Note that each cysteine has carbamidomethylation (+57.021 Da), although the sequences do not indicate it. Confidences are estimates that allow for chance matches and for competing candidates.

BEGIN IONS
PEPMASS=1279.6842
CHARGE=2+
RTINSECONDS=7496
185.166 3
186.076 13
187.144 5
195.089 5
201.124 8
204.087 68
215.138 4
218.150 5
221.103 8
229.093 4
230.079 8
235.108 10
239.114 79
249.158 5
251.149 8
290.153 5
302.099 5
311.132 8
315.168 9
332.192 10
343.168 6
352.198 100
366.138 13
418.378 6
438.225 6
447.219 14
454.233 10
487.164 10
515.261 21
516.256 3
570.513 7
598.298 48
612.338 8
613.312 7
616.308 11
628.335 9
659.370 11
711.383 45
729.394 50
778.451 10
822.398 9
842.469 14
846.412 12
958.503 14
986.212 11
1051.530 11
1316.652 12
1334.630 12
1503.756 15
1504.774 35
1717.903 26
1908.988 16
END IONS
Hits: {"THLYTLIVNPNNKYEVLVDNAK": "99%"}
Molecular formula: C116H184N30O35; Precursor mass error: -0.1 ppm; Bonds covered: 10 of 21; Order taken from the database: T1-H2, V8-V16, L17-V18, A21-K22
Peak annotations:
- 187.144: internal TL-CO
- 201.124: y2-NH3
- 215.138: internal TL
- 218.150: y2
- 221.103: b2-H2O
- 229.093: internal NN
- 230.079: internal DN
- 239.114: b2
- 251.149: internal HL
- 315.168: y3-NH3
- 332.192: y3
- 352.198: b3
- 447.219: y4
- 515.261: b4
- 598.298: b5-H2O
- 616.308: b5
- 659.370: y6
- 711.383: b6-H2O
- 729.394: b6
- 842.469: b7

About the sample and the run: The biological material was derived from Schistosoma mansoni. Recorded for this sample: material: male posterior third (back end); time: adult, 45 days after mouse infection; sex: male. Protease used: trypsin.